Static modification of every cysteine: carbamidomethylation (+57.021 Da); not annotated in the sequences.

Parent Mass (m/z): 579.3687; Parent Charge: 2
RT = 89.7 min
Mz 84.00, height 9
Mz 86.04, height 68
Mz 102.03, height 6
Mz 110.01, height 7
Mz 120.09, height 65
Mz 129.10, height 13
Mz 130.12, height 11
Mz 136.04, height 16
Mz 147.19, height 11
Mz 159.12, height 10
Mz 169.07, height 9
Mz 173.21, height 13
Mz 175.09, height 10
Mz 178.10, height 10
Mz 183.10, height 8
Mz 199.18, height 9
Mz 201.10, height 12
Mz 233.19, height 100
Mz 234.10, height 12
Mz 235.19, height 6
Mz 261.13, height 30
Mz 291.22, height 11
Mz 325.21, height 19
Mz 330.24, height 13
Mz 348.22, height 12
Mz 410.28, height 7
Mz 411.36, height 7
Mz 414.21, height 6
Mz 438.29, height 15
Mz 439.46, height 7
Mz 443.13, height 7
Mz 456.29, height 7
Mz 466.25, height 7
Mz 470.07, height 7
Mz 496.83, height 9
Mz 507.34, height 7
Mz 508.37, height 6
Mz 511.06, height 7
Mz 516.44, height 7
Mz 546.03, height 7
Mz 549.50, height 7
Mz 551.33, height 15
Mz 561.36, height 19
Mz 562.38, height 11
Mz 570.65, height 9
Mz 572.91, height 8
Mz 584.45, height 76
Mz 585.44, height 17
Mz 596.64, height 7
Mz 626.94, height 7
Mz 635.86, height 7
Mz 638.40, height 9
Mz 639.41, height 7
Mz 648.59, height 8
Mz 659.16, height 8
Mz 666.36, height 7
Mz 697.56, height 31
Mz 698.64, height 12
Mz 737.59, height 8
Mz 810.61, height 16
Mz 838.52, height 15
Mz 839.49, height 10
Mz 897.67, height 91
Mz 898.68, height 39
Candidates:
1. FISIIPNLIK	almost certain, 99%
Monoisotopic mass: 1156.7220 Da | Intensity explained: 48% | Bond coverage: 5 of 9 | From protein: DNA-directed RNA polymerase subunit beta (rpoB, Q9MTD3) | Location: 318-327 | Organism: Toxoplasma gondii | Observed mass: 1156.723 Da | Order not shown by the fragments: F1-I2, P6-I9
Assignments: [(86.04, "immonium L/I"), (129.10, "y(1)-H2O+"), (147.19, "y(1)+"), (233.19, "a(2)+"), (261.13, "b(2)+"), (330.24, "b(3)-H2O+"), (348.22, "b(3)+"), (570.65, "prec-H2O++"), (584.45, "y(5)+"), (585.44, "y(5)+ 13C"), (697.56, "y(6)+"), (698.64, "y(6)+ 13C"), (810.61, "y(7)+"), (897.67, "y(8)+")]

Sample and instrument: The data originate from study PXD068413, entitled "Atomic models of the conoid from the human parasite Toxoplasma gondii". Sample from Toxoplasma gondii. Digest: trypsin. Instrument | Orbitrap Eclipse. The fragment scans are low resolution (about ±0.5 m/z).